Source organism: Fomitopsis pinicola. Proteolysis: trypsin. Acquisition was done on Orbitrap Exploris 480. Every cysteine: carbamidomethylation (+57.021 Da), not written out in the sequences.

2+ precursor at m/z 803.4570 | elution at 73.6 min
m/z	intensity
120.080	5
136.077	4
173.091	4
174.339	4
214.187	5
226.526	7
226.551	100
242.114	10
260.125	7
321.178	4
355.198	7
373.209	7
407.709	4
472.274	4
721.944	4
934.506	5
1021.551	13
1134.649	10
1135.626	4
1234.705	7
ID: TASIVLSATQSIISSK
Confidence in the match: highly likely, 90%
Also possible: nothing close
Calculated monoisotopic mass: 1604.8985 Da
Error: +0.6 ppm
Bonds covered: 7 of 15
Measured neutral mass: 1604.899 Da
Order not shown by the fragments: T1-A2, A8-I13, S14-K16
Fragment matches: y3 = 321.178, y9 = 934.506, y10 = 1021.551, y11 = 1134.649, b2 = 173.091, b3 = 260.125, b4 = 373.209, b5 = 472.274, b3-H2O = 242.114, b4-H2O = 355.198